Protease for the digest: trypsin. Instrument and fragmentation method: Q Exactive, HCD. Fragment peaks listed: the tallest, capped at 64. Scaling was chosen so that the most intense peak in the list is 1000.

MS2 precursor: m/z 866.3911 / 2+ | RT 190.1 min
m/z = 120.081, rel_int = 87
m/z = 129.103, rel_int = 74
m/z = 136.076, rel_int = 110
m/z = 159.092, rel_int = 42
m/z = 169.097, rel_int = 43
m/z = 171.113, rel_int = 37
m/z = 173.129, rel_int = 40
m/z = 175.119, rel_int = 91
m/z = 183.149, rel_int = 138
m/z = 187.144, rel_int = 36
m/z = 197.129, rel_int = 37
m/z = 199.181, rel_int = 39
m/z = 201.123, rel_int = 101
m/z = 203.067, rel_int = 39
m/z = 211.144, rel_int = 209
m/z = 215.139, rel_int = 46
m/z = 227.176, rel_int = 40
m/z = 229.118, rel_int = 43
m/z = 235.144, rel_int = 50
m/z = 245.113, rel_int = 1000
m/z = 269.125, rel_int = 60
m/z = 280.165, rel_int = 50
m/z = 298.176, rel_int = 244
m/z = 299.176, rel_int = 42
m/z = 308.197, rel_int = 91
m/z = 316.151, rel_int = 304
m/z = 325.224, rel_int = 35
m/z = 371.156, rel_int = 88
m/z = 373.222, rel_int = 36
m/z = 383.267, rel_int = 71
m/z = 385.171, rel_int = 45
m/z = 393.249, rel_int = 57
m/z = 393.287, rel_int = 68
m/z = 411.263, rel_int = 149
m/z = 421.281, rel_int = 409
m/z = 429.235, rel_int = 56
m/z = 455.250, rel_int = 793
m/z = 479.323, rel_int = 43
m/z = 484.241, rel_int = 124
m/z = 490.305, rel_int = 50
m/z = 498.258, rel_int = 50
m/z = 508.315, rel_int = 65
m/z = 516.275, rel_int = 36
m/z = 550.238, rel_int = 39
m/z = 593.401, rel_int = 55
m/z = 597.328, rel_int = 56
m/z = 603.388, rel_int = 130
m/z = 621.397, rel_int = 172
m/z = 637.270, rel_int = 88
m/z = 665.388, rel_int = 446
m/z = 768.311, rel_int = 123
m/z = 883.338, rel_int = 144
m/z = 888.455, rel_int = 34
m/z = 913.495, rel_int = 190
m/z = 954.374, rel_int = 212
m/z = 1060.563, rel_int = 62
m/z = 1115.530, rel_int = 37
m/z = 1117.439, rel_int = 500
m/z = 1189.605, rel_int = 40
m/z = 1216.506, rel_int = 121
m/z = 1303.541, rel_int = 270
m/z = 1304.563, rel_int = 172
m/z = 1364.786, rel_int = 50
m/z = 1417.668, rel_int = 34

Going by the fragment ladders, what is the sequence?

Precursor m/z = 866.3911, charge = 2+, neutral mass = 1730.768 Da.

Beginning at water plus a proton (19.018), read the y ions from the C-terminus:
y1 175.119: +156.101 = R
y? 550.238: +375.119 = an unresolved gap
y? 637.270: +87.032 = S
y? 768.311: +131.041 = M
y? 883.338: +115.027 = D
y? 954.374: +71.036 = A
y? 1117.439: +163.065 = Y
y? 1216.506: +99.067 = V
y? 1303.541: +87.035 = S
End of the y ladder to MH+: 428.23 = an unresolved gap

For the b series, read from the N-terminus and start from a proton (1.007):
b2 203.067: +202.060 = possibly A + M, or D + S
b3 316.151: +113.084 = L/I
b4 429.235: +113.084 = L/I

Result: <gap 202.060>LLSVYADMS<gap 375.119>R, incomplete where a mass is shown. L stands for leucine or isoleucine, which have the same mass.

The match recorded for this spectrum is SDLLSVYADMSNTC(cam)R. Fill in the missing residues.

The gap of 202.060 is SD, calculated 202.059.
The gap of 375.119 is NTC(cam), calculated 375.121.
Total: 1730.760 Da calculated, 1730.768 Da from the precursor.

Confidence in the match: 99%
Ion assignments:
136.076  imm(Y)
175.119  y1
203.067  b2
316.151  b3
429.235  b4
498.258  b5-H2O
550.238  y4
597.328  b6-H2O
637.270  y5
768.311  y6
883.338  y7
954.374  y8
1117.439  y9
1216.506  y10
1303.541  y11